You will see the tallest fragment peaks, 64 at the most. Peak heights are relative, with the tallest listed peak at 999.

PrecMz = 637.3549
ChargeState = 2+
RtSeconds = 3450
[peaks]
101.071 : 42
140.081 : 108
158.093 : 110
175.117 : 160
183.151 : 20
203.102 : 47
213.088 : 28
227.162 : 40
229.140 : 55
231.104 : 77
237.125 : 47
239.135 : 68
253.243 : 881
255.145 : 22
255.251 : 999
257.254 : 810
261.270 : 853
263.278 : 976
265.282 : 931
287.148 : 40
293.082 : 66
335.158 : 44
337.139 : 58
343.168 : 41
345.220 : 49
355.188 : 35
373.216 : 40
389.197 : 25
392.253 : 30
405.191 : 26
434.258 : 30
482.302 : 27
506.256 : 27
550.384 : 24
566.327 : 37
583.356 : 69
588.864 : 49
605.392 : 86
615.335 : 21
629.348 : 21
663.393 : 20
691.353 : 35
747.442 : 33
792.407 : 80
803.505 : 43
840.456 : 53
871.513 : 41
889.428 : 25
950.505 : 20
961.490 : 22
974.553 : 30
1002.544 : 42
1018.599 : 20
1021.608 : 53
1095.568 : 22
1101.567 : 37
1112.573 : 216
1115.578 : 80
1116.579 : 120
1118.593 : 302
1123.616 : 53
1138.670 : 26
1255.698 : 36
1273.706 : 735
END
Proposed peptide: [TMTpro]-EQETPLPR (0.70)
Measured neutral mass: 1272.695 Da
Identified fragments:
m/z 175.117: y(1)
m/z 482.302: y(4)
m/z 583.356: y(5)
m/z 840.456: y(7)
m/z 434.258: b(1)
m/z 691.353: b(3)
m/z 792.407: b(4)
m/z 1002.544: b(6)
m/z 158.093: y(1)-NH3
m/z 255.145: y(2)-NH3
m/z 566.327: y(5)-NH3
m/z 974.553: a(6)
m/z 1273.706: precursor
m/z 101.071: imm. Q

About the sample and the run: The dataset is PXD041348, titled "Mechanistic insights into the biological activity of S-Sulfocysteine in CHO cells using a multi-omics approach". The biological source of the sample is Cricetulus griseus. Conditions of this sample: run type: fraction series; strain: CHO-K1 GS; material: cells; extract: tryptic peptides, high pH reversed-phase fraction; fraction: fraction 1. Proteins were subjected to digestion with trypsin. Acquisition was done on timsTOF Pro.